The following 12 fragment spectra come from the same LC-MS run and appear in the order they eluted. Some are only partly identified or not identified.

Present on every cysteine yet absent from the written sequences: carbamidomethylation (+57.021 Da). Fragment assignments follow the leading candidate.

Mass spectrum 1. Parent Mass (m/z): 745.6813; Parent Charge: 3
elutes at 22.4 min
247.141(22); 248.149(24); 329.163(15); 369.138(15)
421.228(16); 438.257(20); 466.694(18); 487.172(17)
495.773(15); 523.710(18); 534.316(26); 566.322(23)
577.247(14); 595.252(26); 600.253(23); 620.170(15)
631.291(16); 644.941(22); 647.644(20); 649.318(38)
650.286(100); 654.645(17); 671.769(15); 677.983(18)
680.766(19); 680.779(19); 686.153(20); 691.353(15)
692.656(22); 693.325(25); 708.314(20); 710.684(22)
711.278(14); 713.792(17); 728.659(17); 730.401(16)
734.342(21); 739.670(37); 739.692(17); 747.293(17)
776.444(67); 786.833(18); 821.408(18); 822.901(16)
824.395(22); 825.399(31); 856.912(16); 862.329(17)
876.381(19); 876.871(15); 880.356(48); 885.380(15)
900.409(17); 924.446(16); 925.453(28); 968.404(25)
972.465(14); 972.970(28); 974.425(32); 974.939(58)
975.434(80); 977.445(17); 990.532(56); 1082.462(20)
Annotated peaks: [(421.228, "y3"), (534.316, "y4"), (776.444, "y6"), (438.257, "y7²⁺"), (990.532, "y8"), (495.773, "y8²⁺"), (595.252, "b5"), (968.404, "b9"), (1082.462, "b10"), (680.779, "b12²⁺"), (369.138, "b3-H2O"), (577.247, "b5-H2O"), (880.356, "b8-NH3"), (671.769, "b12-H2O²⁺"), (739.692, "parent-H2O³⁺")]
Shortlist:
#1 EEQHANTSANYDVELLHHK (probable, 90%)
Modifications: none; Elemental formula: C95H143N29O34; Theoretical neutral mass: 2234.0352 Da

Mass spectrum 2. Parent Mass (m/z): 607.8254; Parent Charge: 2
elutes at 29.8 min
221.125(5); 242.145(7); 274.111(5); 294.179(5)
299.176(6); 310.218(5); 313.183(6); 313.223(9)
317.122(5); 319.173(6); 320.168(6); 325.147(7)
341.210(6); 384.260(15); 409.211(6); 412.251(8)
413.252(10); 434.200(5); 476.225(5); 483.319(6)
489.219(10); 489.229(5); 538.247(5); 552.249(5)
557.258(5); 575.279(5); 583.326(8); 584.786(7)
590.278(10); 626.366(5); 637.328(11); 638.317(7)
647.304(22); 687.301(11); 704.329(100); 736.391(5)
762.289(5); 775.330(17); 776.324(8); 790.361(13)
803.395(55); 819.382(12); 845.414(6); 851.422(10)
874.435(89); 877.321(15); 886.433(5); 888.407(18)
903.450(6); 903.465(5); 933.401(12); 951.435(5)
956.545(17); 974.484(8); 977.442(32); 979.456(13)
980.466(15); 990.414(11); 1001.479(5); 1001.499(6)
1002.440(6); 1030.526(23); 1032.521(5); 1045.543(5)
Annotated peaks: [(319.173, "y3"), (434.200, "y4"), (590.278, "y6"), (647.304, "y7"), (704.329, "y8"), (803.395, "y9"), (874.435, "y10"), (1030.526, "y12"), (242.145, "b3"), (341.210, "b4"), (412.251, "b5"), (687.301, "y8-NH3"), (313.223, "a4"), (384.260, "a5")]
Shortlist:
#1 ALGVAVGGGVDGSR (secure, 99%)
Modifications: none; Elemental formula: C50H87N17O18; Theoretical neutral mass: 1213.6415 Da

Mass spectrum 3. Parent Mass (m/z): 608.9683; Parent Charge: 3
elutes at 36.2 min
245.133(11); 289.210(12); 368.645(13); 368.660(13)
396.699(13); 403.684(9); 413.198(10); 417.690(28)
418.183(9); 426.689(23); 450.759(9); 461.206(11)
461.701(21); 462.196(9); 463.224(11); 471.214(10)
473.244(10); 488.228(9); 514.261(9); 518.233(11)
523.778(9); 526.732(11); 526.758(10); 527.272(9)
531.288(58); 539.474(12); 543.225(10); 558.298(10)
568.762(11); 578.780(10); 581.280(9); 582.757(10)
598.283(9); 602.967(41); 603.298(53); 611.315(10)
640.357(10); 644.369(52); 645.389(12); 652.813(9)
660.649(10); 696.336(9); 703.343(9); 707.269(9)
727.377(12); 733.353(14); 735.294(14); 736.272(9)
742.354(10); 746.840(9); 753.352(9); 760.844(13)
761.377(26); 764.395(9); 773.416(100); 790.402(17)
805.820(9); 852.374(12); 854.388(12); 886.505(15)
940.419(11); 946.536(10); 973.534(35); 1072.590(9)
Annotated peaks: [(531.288, "y4"), (644.369, "y5"), (773.416, "y6"), (886.505, "y7"), (973.534, "y8"), (1072.590, "y9"), (727.377, "y12²⁺"), (852.374, "b7"), (426.689, "b7²⁺"), (526.758, "b9²⁺"), (514.261, "y4-NH3"), (735.294, "b6-H2O"), (368.645, "b6-NH3²⁺"), (417.690, "b7-H2O²⁺"), (418.183, "b7-NH3²⁺"), (461.206, "b8-H2O²⁺"), (461.701, "b8-NH3²⁺"), (518.233, "b9-NH3²⁺"), (582.757, "b10-NH3²⁺"), (703.343, "b12-NH3²⁺"), (760.844, "b13-NH3²⁺"), (602.967, "parent-H2O³⁺"), (603.298, "parent-NH3³⁺")]
Shortlist:
#1 QDKEHDVSLEIQDLR (secure, 99%)
Modifications: none; Elemental formula: C76H125N23O29; Theoretical neutral mass: 1823.9014 Da

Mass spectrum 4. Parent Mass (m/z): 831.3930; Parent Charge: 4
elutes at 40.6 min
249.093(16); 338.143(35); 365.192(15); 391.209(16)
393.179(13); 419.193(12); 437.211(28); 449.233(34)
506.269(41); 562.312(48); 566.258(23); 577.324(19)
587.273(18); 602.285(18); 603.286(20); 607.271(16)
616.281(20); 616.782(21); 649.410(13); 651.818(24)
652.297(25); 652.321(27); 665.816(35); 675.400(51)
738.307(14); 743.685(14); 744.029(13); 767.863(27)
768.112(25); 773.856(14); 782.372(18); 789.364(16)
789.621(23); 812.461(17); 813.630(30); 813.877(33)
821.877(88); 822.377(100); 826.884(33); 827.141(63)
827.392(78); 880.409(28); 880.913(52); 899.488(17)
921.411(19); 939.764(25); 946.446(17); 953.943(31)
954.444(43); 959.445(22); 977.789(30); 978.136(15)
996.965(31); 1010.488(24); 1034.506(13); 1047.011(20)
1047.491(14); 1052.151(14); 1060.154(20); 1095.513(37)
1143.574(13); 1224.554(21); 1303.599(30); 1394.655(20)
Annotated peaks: [(449.233, "y5"), (562.312, "y6"), (675.400, "y7"), (812.461, "y8"), (899.488, "y9"), (1143.574, "y11"), (1303.599, "y12"), (652.297, "y12²⁺"), (782.372, "y14²⁺"), (946.446, "y17²⁺"), (996.965, "y18²⁺"), (743.685, "y20³⁺"), (939.764, "y26³⁺"), (1052.151, "y29³⁺"), (789.364, "y29⁴⁺"), (813.630, "y30⁴⁺"), (506.269, "b5"), (616.281, "b12²⁺"), (665.816, "b13²⁺"), (880.409, "b17²⁺"), (587.273, "b17³⁺"), (953.943, "b18²⁺"), (1010.488, "b19²⁺"), (773.856, "y14-NH3²⁺"), (880.913, "y16-NH3²⁺"), (607.271, "b12-H2O²⁺"), (813.877, "b16-H2O²⁺"), (826.884, "parent-H2O⁴⁺"), (827.141, "parent-NH3⁴⁺"), (616.782, "b12²⁺+i"), (789.621, "y29⁴⁺+i"), (827.392, "parent-NH3⁴⁺+i"), (954.444, "b18²⁺+i")]
Shortlist:
#1 APSHIYGGHSSHVTNVDFLCEDSHLISTGGK (secure, 99%)
Modifications: only the fixed ones; Elemental formula: C143H216N42O48S; Theoretical neutral mass: 3321.5473 Da
Likely interfering peptide: EHAVEGDCDFQLLK (2+, m/z 830.88): b3 338.143, b4 437.211, b5 566.258, b7 738.307, y9 1095.513, y10 1224.554, y12 1394.655

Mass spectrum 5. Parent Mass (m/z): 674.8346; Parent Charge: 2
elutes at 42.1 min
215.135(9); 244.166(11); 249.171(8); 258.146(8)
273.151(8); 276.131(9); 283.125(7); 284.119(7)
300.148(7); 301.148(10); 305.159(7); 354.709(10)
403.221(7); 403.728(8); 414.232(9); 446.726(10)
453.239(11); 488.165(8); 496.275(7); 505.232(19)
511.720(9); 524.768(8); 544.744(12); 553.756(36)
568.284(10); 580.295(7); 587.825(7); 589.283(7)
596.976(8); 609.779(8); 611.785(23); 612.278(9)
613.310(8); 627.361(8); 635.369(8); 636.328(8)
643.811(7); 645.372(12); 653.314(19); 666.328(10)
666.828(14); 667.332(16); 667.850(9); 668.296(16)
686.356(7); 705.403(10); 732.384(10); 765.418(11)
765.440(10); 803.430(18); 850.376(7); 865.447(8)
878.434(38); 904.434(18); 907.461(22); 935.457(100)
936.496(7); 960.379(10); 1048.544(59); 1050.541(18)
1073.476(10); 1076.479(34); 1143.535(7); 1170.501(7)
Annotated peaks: [(505.232, "y4"), (668.296, "y5"), (878.434, "y7"), (935.457, "y8"), (1048.544, "y9"), (524.768, "y9²⁺"), (301.148, "b3"), (414.232, "b4"), (284.119, "b3-NH3"), (453.239, "b5-H2O"), (273.151, "a3"), (666.328, "parent-NH3²⁺"), (666.828, "parent-NH3²⁺+i"), (667.332, "parent-NH3²⁺+2i")]
Shortlist:
#1 NSVLGPLYSQDR (probable, 90%)
Modifications: none; Elemental formula: C58H93N17O20; Theoretical neutral mass: 1347.6783 Da

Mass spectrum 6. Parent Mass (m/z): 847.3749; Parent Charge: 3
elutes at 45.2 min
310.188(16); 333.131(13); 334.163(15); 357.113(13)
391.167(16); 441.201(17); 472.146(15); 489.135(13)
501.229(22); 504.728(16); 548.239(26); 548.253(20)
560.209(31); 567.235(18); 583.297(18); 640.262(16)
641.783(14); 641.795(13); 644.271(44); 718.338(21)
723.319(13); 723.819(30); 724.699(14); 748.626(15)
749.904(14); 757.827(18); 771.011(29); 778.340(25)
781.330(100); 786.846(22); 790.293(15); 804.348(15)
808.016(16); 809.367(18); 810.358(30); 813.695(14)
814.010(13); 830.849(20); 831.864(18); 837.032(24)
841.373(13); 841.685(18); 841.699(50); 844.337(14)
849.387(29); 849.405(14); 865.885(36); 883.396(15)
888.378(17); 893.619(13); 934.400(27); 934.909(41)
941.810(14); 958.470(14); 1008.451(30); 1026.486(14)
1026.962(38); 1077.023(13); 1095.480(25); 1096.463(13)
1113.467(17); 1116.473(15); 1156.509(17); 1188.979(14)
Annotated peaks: [(644.271, "y5"), (781.330, "y6"), (391.167, "y6²⁺"), (1008.451, "y8"), (504.728, "y8²⁺"), (1095.480, "y9"), (548.253, "y9²⁺"), (786.846, "y13²⁺"), (865.885, "y15²⁺"), (934.400, "y16²⁺"), (1026.486, "y18²⁺"), (560.209, "b5"), (810.358, "b7"), (441.201, "b8²⁺"), (723.319, "b13²⁺"), (778.340, "y13-NH3²⁺"), (472.146, "b4-NH3"), (548.239, "b11-NH3²⁺"), (757.827, "b14-H2O²⁺"), (1188.979, "b21-NH3²⁺"), (841.373, "parent-H2O³⁺"), (841.699, "parent-NH3³⁺"), (934.909, "y16²⁺+i")]
Shortlist:
#1 NDCVALHASSGFWSNIHCSSYK (probable, 90%)
Modifications: only the fixed ones; Elemental formula: C109H158N32O35S2; Theoretical neutral mass: 2539.1009 Da

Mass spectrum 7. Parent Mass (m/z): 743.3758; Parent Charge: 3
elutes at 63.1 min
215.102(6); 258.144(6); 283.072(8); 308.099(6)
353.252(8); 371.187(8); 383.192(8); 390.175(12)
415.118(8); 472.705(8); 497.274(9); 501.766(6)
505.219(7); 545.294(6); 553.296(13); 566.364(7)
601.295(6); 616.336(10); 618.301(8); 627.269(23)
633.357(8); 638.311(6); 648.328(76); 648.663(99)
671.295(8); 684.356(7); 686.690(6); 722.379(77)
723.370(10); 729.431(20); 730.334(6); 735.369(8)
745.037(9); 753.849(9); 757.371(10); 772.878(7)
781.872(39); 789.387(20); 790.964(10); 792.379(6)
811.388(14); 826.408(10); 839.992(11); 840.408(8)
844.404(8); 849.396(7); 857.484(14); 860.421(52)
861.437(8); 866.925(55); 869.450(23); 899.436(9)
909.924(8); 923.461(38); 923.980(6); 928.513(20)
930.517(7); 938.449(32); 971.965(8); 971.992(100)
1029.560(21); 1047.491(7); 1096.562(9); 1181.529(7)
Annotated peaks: [(781.872, "y13²⁺"), (866.925, "y15²⁺"), (923.461, "y16²⁺"), (971.992, "y17²⁺"), (648.328, "y17³⁺"), (383.192, "b4"), (553.296, "b6"), (258.144, "a3"), (648.663, "y17³⁺+i")]
Shortlist:
#1 DGLPLGIGGHYSLHEYSWVK (probable, 90%)
Modifications: none; Elemental formula: C104H150N26O29; Theoretical neutral mass: 2227.1062 Da
Likely interfering peptide: VDQLTAQLADLAAR (2+, m/z 742.91): b2 215.102, y6 616.336, y8 857.484, y9 928.513, y10 1029.560

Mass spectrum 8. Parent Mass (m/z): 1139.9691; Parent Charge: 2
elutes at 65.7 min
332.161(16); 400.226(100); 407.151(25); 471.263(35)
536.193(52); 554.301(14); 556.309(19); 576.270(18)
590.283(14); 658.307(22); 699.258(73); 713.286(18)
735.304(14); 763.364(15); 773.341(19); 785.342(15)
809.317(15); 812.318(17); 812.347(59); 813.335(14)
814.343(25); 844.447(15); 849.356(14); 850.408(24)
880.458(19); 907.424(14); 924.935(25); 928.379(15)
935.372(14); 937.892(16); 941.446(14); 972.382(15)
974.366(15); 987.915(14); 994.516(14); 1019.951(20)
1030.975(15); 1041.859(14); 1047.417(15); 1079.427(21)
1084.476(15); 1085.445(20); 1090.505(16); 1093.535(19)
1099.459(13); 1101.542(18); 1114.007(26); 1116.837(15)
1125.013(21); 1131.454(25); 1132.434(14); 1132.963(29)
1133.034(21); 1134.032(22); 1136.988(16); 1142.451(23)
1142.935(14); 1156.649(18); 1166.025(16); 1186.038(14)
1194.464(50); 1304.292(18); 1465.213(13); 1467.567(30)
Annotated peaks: [(400.226, "y3"), (471.263, "y4"), (1079.427, "y8"), (1194.464, "y9"), (1467.567, "y11"), (407.151, "b4"), (536.193, "b5"), (699.258, "b6"), (812.347, "b7"), (972.382, "b8"), (1085.445, "b9"), (554.301, "y5-CH4SO"), (928.379, "y14-NH3²⁺"), (1131.454, "parent-NH3²⁺")]
Shortlist:
#1 DAGYEYLCIDDCWM(ox)APQR (secure, 99%)
Modifications: oxidation on M14; Elemental formula: C97H139N25O33S3; Theoretical neutral mass: 2277.9129 Da

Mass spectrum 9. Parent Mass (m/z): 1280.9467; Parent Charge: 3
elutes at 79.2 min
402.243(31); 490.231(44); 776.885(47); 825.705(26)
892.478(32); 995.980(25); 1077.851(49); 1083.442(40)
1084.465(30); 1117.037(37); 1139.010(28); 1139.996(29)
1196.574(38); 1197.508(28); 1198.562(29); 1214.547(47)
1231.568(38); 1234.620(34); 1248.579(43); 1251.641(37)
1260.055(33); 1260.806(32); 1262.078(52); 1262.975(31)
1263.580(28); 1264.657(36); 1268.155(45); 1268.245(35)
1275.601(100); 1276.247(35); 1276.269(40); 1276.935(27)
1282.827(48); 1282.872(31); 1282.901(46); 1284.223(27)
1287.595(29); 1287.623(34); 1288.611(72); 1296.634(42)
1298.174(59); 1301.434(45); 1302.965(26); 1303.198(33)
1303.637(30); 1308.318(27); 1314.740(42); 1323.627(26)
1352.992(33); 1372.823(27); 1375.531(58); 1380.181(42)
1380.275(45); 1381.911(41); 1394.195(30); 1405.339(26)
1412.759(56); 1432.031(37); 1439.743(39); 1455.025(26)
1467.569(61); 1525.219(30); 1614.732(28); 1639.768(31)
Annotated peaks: [(402.243, "y3"), (1083.442, "y8"), (1287.623, "b21²⁺")]
Shortlist:
#1 LAQEPCYHEIITLEQYQLCALAINDECYQVR (uncertain, 60%)

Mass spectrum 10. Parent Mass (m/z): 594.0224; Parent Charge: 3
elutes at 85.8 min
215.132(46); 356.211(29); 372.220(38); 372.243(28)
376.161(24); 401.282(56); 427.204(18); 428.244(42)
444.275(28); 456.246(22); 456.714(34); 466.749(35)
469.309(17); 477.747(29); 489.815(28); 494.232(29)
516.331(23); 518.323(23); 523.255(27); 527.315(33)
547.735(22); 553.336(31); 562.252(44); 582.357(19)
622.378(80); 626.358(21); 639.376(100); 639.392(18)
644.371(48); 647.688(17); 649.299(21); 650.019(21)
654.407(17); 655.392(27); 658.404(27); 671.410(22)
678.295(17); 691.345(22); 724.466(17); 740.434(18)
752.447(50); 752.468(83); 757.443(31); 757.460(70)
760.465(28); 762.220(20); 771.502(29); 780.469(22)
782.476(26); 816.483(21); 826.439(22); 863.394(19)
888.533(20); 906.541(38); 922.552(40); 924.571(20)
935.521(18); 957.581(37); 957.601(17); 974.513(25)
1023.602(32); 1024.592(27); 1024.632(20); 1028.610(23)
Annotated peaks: [(401.282, "y3"), (644.371, "y5"), (757.460, "y6"), (957.581, "y8"), (1028.610, "y9"), (372.220, "b4"), (582.357, "b6"), (639.376, "b7"), (752.468, "b8"), (1023.602, "b11"), (626.358, "y5-H2O"), (740.434, "y6-NH3"), (906.541, "b10-H2O"), (724.466, "a8"), (456.246, "int(VLQD)")]
Shortlist:
#1 KGSVPLGLATVLQDLLR (secure, 99%)
Modifications: none; Elemental formula: C80H142N22O23; Theoretical neutral mass: 1779.0618 Da

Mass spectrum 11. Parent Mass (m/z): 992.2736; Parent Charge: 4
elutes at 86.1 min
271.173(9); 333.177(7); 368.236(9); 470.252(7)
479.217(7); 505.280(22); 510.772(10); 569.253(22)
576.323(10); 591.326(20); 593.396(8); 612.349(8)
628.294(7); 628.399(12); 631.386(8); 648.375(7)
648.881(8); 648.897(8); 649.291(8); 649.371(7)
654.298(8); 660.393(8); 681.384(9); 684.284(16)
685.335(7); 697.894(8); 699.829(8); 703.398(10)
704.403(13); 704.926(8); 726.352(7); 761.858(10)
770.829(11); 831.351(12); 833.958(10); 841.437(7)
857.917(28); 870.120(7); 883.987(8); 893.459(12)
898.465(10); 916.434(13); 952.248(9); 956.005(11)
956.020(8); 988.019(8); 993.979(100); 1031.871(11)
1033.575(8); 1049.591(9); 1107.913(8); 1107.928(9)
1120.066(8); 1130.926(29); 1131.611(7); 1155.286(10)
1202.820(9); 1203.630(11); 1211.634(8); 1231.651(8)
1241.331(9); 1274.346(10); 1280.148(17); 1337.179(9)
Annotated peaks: [(628.399, "y6"), (681.384, "y13²⁺"), (1280.148, "y23²⁺"), (1031.871, "y28³⁺"), (1130.926, "y31³⁺"), (1203.630, "y33³⁺"), (1241.331, "y34³⁺"), (505.280, "b4"), (576.323, "b5"), (591.326, "b11²⁺"), (704.403, "b13²⁺"), (833.958, "y15-H2O²⁺"), (988.019, "parent-NH3⁴⁺")]
Shortlist:
#1 FPIFAALLGNHILPDEDLASFHWSLLGPEHPLASLK (probable, 90%)
Modifications: none; Elemental formula: C189H281N45O49; Theoretical neutral mass: 3965.0880 Da

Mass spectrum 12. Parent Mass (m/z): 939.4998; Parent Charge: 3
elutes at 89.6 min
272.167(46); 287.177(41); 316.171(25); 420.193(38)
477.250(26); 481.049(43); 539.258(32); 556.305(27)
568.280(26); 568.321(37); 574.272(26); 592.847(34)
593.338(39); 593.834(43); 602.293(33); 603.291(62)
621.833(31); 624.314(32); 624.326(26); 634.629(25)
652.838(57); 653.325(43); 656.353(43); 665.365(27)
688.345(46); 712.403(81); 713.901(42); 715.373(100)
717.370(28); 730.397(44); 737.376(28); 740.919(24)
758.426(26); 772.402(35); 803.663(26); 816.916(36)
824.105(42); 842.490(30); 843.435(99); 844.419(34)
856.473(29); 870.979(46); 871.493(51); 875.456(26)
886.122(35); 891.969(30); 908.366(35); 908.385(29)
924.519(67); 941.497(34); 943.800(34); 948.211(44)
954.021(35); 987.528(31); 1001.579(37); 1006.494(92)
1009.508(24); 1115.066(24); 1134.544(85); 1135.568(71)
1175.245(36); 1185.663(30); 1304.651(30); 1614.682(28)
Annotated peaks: [(272.167, "y2"), (602.293, "y5"), (715.373, "y6"), (843.435, "y7"), (1006.494, "y8"), (1134.544, "y10"), (624.326, "y11²⁺"), (1304.651, "y12"), (652.838, "y12²⁺"), (688.345, "y13²⁺"), (816.916, "y16²⁺"), (924.519, "b11"), (665.365, "b8-H2O")]
Shortlist:
#1 AGSVPSLAAGLLFGSLAGLGAYQLSQDPR (probable, 90%)
Modifications: none; Elemental formula: C126H202N34O39; Theoretical neutral mass: 2815.4868 Da

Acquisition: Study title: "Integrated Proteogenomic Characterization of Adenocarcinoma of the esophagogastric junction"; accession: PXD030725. Sampled organism(s): Homo sapiens. Sample conditions: material: esophagogastric junction tissue. Digestion: trypsin. Run on autoflex.